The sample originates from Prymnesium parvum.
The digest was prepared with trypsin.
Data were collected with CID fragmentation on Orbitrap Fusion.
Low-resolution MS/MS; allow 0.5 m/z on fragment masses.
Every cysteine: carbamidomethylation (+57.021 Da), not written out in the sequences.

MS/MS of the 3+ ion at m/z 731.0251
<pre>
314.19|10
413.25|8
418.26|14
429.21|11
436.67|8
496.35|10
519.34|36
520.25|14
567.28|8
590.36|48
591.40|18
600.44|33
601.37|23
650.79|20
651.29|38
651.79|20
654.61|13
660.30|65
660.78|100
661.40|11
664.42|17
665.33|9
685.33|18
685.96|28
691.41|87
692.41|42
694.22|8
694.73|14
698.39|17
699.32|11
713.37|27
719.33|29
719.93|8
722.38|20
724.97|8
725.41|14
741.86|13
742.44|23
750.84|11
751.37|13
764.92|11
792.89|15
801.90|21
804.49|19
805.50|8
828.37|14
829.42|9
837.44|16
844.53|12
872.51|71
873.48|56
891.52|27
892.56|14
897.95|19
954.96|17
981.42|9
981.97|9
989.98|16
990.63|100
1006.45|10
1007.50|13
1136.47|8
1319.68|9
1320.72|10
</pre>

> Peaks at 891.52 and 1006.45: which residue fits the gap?
For a gap of 114.93, the match is aspartate (D), with residue mass 115.03.

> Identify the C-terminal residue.
The residue is arginine (R).

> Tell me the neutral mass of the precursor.
2190.053 Da. Working: subtract the proton mass 1.00728 from the m/z, then multiply by 3.

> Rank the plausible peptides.
VIANHEAHPSEDSLTATTAAR, high, 99%

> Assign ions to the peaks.
m/z 418.26: y4
m/z 436.67: b8 2+
m/z 519.34: y5
m/z 520.25: y5 13C
m/z 590.36: y6
m/z 591.40: y6 13C
m/z 651.29: b12 2+
m/z 660.30: y13 2+ or y19 3+
m/z 664.42: b6
m/z 665.33: b6 13C
m/z 685.33: b13-H2O 2+
m/z 691.41: y7
m/z 692.41: y7 13C
m/z 694.22: b13 2+
m/z 741.86: b14-H2O 2+
m/z 750.84: b14 2+
m/z 804.49: y8
m/z 805.50: y8 13C
m/z 872.51: b8
m/z 891.52: y9
m/z 892.56: y9 13C
m/z 989.98: y19 2+
m/z 1006.45: y10
m/z 1319.68: y13

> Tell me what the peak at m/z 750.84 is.
The annotation at m/z 750.84 is b14 2+, which stands for the first 14 residues (VIANHEAHPSEDSL), charge 2+.

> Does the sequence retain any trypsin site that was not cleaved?
It has none.

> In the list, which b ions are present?
b6, b8, b12, b13 and b14.